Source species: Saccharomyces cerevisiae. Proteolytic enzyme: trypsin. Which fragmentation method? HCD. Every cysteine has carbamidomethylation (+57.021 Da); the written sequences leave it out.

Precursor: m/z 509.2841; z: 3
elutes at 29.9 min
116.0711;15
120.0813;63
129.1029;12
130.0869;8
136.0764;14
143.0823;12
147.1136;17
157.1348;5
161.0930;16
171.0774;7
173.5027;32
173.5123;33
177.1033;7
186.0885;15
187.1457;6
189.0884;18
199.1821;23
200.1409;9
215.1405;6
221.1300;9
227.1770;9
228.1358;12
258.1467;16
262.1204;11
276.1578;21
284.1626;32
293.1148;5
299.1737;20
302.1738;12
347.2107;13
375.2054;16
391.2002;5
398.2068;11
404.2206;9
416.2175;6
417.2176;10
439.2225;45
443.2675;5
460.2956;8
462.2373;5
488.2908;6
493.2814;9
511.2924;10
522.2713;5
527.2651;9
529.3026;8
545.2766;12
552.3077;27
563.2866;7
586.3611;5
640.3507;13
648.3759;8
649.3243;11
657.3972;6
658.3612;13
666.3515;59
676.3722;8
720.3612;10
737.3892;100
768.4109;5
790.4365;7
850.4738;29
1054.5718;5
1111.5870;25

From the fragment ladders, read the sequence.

The precursor is at m/z 509.2841, its charge is 3+, and its neutral mass is 1524.830 Da.

Here is the y series, read from the C-terminus and starting from water plus a proton (19.018):
y1 147.1136: +128.0958 = K
y2 276.1578: +129.0442 = E
y3 439.2225: +163.0647 = Y
y4 552.3077: +113.0852 = L/I
y5 666.3515: +114.0438 = N
y6 737.3892: +71.0377 = A
y7 850.4738: +113.0846 = L/I
y9 1054.5718: +204.0980 = perhaps F + G (order unknown)
y10 1111.5870: +57.0152 = G
Intact peptide (MH+) less the final y ion: 414.25 = a gap (residues unknown)

b series | from N-terminus | start H+ (1.007):
b2 189.0884: +188.0811 = perhaps G + M, or S + T (order unknown)
b3 302.1738: +113.0854 = L/I
b(n) 529.3026: +227.1288 = perhaps A + R, or L/I + N, or Q + V (order unknown)
b(n) 676.3722: +147.0696 = F

Across the two ladders, b 302.1738 to the complement of y 1111.5870: 113.08 = L/I
Across the two ladders, b 529.3026 to the complement of y 1054.5718: 57.03 = G

Together the steps give {188.0811}LLGGFLANLYEK, with each open stretch written as its mass. L stands for leucine or isoleucine, which have the same mass.

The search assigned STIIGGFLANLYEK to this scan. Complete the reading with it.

ST weighs 188.080, for the gap of 188.0811.
Its calculated mass is 1524.819 Da, and the precursor gives 1524.830.

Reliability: 99%
Annotated peaks: y6 737.3892 | immonium F 120.0813 | y5 666.3515 | y3 439.2225 | b3-H2O 284.1626 | y7 850.4738 | y4 552.3077 | y10 1111.5870 | int II-CO 199.1821 | y2 276.1578 | int LAN 299.1737 | b2 189.0884 | y1 147.1136 | int IGGF 375.2054 | y2-H2O 258.1467 | a2 161.0930 | int AN 186.0885 | immonium Y 136.0764 | b7-H2O 658.3612 | b3 302.1738 | int NL 228.1358 | y1-H2O 129.1029 | int GGF 262.1204 | y5-NH3 649.3243 | y6-NH3 720.3612 | b6-H2O 511.2924 | int NL-CO 200.1409 | int II 227.1770 | b6 529.3026 | b7 676.3722 | a7 648.3759 | y1-NH3 130.0869 | b2-H2O 171.0774 | int TI 215.1405 | int TI-CO 187.1457 | y9 1054.5718 | int NLY 391.2002 | int YE 293.1148 | int ANLY 462.2373